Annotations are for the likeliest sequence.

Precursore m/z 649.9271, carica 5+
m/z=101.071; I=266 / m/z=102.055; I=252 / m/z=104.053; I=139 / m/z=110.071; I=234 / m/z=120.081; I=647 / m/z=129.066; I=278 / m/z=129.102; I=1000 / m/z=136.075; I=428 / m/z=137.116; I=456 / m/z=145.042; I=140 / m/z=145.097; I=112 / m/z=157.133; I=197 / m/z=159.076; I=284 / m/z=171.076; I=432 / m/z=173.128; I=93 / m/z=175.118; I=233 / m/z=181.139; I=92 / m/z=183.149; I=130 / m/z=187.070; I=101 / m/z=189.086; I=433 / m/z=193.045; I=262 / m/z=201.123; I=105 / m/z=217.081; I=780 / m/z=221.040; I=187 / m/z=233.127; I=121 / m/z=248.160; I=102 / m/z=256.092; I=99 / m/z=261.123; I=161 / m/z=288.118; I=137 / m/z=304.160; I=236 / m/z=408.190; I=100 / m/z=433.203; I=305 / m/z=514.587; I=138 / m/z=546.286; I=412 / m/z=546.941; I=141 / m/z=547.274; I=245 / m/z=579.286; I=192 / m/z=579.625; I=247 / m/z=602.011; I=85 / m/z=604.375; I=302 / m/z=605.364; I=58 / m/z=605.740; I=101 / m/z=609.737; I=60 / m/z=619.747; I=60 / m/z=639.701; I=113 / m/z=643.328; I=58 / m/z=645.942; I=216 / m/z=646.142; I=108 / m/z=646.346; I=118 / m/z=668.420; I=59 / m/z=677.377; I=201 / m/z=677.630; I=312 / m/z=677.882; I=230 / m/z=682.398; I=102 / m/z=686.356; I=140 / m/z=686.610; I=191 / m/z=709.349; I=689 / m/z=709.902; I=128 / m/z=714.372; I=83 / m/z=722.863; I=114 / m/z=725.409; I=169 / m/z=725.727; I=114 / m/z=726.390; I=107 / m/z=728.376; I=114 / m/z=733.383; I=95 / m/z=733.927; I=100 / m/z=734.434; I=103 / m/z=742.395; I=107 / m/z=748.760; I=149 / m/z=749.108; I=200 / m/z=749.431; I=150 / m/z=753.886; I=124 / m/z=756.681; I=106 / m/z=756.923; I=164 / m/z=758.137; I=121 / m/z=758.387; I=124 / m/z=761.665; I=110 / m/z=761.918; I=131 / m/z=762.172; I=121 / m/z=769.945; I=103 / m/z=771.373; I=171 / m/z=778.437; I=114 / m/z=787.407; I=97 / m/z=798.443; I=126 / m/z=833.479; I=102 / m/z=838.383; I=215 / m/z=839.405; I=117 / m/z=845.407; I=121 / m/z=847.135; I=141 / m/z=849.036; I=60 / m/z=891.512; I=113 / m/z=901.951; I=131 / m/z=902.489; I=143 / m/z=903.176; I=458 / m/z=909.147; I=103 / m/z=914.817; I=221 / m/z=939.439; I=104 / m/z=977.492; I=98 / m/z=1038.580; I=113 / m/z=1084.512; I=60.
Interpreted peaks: y1 +R 175.12, y2 +E 304.16, y3 +E 433.20, y4 +L 546.29, y5 +Y 709.35, y6 +E 838.38, y7 +T 939.44, y13^2 845.41, y14^2 +L 901.95, y23^3 914.82, b2 +TD 217.08, a2 189.09, int. TGE 288.12, imm(Q) 101.07, imm(E) 102.06, imm(M) 104.05, imm(H) 110.07, imm(Y) 136.08
Assignment: TDTGEPMGRGTKVILHLKEDQTEYLEER - probable, 90%
Modified residues: none; Precursor mass error: -1.3 ppm; Intensity explained: 28%; Bond coverage: 11 of 27; Organism: Homo sapiens; Precursor neutral mass: 3244.599 Da; Residues the ladder does not order: T1-D2, T3-E5, P6-I14, H16-Q21

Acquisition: Source species: Homo sapiens. The sample: material: cell lysate; method: SILAC, Q Exactive; silac pair: MCF-10A vs MCF-7. Proteolytic enzyme: trypsin. The spectra were recorded with HCD fragmentation.